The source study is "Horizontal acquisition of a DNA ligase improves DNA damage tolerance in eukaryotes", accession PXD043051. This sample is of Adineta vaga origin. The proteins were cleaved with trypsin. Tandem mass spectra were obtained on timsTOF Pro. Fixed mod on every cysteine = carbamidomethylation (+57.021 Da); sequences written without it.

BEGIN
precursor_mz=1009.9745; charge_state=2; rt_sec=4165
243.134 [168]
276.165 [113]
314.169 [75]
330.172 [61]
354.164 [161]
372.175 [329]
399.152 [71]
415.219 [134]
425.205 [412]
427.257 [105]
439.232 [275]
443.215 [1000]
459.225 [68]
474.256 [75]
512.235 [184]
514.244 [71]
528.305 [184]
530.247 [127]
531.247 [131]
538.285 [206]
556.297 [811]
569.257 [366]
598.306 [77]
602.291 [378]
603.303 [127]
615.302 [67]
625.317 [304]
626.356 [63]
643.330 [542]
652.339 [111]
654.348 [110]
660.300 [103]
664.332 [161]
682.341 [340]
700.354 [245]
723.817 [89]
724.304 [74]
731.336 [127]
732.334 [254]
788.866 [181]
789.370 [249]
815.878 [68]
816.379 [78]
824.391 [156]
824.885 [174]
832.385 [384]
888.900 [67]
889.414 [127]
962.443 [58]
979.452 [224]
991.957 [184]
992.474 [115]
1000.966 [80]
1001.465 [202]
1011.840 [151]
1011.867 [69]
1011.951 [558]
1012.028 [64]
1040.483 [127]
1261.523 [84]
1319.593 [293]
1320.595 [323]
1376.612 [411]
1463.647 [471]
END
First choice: unidentified